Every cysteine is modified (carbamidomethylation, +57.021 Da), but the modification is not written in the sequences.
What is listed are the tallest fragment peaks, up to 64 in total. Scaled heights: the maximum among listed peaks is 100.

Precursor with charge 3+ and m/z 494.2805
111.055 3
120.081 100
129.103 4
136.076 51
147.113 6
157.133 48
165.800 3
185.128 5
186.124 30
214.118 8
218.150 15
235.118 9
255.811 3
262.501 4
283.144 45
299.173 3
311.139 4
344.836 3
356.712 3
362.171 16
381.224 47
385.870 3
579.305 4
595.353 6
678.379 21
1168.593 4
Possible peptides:
1. AINVAGFNVTIPHK [high, 90%]
Modified residues: none
Formula: C68H109N19O18
Theoretical neutral mass: 1479.8198 Da
Matched intensity: 59%
Source protein: Shikimate dehydrogenase (NADP(+)) (aroE, A0A060HDI1)
Residues: 59-72
Neutral mass: 1479.820 Da
Interpreted peaks:
111.055 3 unassigned
120.081 100 imm. F
129.103 4 y1-18
136.076 51 unassigned
147.113 6 y1
157.133 48 a2
165.800 3 unassigned
185.128 5 b2
186.124 30 internal NV-28
214.118 8 internal NV
218.150 15 unassigned
235.118 9 internal PH
255.811 3 unassigned
262.501 4 unassigned
283.144 45 unassigned
299.173 3 b3
311.139 4 unassigned
344.836 3 unassigned
356.712 3 unassigned
362.171 16 unassigned
381.224 47 y3
385.870 3 unassigned
579.305 4 unassigned
595.353 6 y5
678.379 21 unassigned
1168.593 4 unassigned

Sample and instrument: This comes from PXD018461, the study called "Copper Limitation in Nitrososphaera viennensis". Species: Nitrososphaera viennensis EN76. Sample conditions: strain: EN76; material: cells; treatment: copper limitation (TETA chelator); time: 13 days; extract: TRIzol protein extract. The enzyme used for digestion was trypsin. Acquisition was done on Q Exactive Plus. Note that fragments of known charge are reported as if singly charged.